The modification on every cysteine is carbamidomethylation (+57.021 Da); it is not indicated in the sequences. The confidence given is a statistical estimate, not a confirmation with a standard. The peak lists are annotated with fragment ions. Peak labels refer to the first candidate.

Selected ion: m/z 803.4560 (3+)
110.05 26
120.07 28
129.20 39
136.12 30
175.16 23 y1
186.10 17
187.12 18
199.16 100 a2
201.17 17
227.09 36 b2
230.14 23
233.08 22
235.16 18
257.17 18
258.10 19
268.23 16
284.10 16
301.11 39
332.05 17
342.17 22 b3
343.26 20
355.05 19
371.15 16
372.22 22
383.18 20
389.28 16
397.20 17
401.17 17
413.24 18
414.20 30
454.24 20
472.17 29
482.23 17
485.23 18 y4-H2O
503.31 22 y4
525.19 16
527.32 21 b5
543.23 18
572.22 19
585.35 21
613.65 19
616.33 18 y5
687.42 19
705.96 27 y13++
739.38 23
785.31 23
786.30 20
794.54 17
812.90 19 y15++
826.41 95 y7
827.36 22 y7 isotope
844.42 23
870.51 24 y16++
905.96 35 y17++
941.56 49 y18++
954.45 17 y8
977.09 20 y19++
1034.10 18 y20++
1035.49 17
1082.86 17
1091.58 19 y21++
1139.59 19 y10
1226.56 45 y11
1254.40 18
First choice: LLDNAAADLTAISGQKPLITK[+27.9949]AR 0.50; LLDNAAADLTAISGQKPLIT[+27.9949]KAR 0.35; something else 0.15
Measured neutral mass: 2407.346 Da

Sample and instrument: Sample from Salmonella phage SPN3US. Enzyme used for proteolysis: trypsin. Note that the instrument was Orbitrap Fusion Lumos. Expect fragment mass errors of up to 0.5 m/z.